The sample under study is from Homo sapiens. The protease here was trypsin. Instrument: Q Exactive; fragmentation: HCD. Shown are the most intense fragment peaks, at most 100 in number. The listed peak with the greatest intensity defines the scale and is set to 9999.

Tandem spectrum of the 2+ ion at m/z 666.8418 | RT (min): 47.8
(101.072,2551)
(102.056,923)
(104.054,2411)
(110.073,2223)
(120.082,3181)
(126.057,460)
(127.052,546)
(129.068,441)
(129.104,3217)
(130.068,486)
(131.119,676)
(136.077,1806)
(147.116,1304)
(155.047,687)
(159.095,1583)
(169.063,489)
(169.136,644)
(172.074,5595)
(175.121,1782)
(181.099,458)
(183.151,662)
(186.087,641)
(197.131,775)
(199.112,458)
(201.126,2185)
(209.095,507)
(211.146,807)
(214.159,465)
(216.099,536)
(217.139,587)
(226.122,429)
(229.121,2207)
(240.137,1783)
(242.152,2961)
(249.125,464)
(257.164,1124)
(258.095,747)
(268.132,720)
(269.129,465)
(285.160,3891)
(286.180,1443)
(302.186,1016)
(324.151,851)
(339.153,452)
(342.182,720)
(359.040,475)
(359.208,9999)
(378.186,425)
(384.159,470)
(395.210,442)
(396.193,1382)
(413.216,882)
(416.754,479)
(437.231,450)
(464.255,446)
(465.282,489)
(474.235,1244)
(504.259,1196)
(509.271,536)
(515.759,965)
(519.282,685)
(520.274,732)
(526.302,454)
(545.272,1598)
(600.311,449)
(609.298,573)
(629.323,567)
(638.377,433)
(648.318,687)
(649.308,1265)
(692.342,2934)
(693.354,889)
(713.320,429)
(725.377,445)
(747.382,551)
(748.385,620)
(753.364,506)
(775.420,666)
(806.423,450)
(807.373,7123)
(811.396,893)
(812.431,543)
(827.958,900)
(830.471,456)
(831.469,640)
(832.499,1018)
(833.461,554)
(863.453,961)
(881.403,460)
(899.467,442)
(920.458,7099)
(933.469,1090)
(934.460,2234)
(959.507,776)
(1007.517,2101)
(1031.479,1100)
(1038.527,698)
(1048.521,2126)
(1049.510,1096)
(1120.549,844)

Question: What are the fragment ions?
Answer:
175.121 y1
359.208 y3
474.235 y4
545.272 y5
692.342 y6
807.373 y7
920.458 y8
1048.521 y9
172.074 b2
285.160 b3
413.216 b4
526.302 b5
342.182 y3-NH3
1031.479 y9-NH3
515.759 y9-H2O 2+
629.323 y11-H2O 2+
155.047 b2-NH3
268.132 b3-NH3
395.210 b4-H2O
396.193 b4-NH3
509.271 b5-NH3
257.164 a3
201.126 int(ID-CO)
214.159 int(LQ-CO)
229.121 int(ID)
242.152 int(LQ)
101.072 immonium Q
120.082 immonium F

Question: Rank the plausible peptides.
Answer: GNLQIDFADPSR
Match confidence: secure, 99%
Next best: none close

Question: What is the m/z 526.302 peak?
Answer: The m/z 526.302 peak is b5, meaning the first 5 residues (GNLQI), charge 1+.

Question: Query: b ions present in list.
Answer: b2, b3, b4 and b5.